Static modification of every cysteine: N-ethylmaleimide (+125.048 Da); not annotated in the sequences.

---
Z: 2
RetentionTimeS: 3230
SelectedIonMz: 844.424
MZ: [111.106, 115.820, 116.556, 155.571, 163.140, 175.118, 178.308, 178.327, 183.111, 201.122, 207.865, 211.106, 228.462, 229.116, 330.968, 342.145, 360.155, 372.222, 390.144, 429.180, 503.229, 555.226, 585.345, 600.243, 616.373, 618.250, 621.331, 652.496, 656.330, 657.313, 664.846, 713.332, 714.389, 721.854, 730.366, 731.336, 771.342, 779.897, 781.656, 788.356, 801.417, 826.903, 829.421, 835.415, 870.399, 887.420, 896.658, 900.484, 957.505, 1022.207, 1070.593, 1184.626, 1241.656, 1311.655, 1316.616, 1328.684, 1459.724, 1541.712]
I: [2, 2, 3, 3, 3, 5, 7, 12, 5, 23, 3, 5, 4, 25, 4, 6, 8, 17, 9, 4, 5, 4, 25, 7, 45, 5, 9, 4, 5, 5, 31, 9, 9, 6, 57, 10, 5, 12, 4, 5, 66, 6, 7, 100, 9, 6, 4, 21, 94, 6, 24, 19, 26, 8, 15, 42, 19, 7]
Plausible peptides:
1) EVMSGNLGVSEGRPQK (0.99)
Elemental formula: C69H118N22O25S
Theoretical neutral mass: 1686.8359 Da
Share of listed intensity explained: 83%
Bonds covered: 13 of 15
Termini: one end was not made by the enzyme
Residues the ladder does not order: G12-R13, P14-Q15
Fragment ions:
| m/z | ion |
|---|---|
| 201.12 | a2 |
| 211.11 | b2-18 |
| 229.12 | b2 |
| 342.15 | b3-18 |
| 360.16 | b3 |
| 372.22 | y3 |
| 390.14 | internal MSGN |
| 429.18 | b4-18 |
| 585.35 | y5 |
| 600.24 | b6-18 |
| 618.25 | b6 |
| 621.33 | y12^2 |
| 656.33 | y13-17^2 |
| 664.85 | y13^2 |
| 713.33 | b7-18 |
| 714.39 | y6 |
| 721.85 | y14-17^2 |
| 730.37 | y14^2 |
| 731.34 | b7 |
| 779.90 | y15^2 |
| 788.36 | b8 |
| 801.42 | y7 |
| 835.42 | parent-18^2 |
| 870.40 | b9-17 |
| 887.42 | b9 |
| 900.48 | y8 |
| 957.51 | y9 |
| 1070.59 | y10 |
| 1184.63 | y11 |
| 1241.66 | y12 |
| 1311.66 | y13-17 |
| 1316.62 | b13 |
| 1328.68 | y13 |
| 1459.72 | y14 |
| 1541.71 | b15 |

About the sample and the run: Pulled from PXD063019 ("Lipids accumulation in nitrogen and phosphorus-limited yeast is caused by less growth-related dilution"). The study covers Yarrowia lipolytica and Rhodotorula toruloides. Sample details: strain: IFO0880; material: cells; method: label-free data-dependent acquisition, Orbitrap Fusion Lumos. The digest was prepared with trypsin. Precursors were fragmented using HCD.